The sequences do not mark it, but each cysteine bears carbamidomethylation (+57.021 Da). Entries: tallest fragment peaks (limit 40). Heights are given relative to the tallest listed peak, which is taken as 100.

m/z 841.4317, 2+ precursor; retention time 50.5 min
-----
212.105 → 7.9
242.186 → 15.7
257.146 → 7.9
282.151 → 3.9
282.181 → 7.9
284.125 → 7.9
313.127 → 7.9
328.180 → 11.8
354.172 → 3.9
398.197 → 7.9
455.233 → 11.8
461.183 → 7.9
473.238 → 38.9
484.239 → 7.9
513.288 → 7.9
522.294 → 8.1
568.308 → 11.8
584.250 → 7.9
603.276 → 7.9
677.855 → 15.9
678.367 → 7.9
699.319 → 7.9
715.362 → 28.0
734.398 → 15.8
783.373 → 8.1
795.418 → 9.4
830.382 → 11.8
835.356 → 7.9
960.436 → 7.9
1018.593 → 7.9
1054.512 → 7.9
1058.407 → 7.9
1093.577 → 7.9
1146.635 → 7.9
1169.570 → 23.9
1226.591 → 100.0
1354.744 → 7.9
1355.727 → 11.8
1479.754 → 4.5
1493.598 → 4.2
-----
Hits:
1. VDIKGPELDIEGPDGK	high
PTMs: none
Molecular formula: C73H120N18O27
Mass error: -4.9 ppm
Intensity explained: 59%
Protein: PDZ domain-containing protein (A0A8K9UTV0)
Order not fixed by the main ion series: V1-D2, P6-L8, I10-E11, G12-K16
Peak annotations:
y5+	473.24
y7+	715.36
y8+	830.38
y11+	1169.57
y12+	1226.59
y13++	677.86
y14++	734.40
b3+	328.18
y4-H2O+	398.20
y5-H2O+	455.23
y10-H2O+	1054.51
internal-IK	242.19
internal-GPE	284.13

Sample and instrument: Sample origin: Oncorhynchus mykiss. The sample: material: posterior intestinal mucosa; treatment: mock exposure (sterile tryptic soya broth); time: 3 days post exposure; extract: FASP tryptic digest. Protein cleavage by trypsin. The data come from TripleTOF 5600.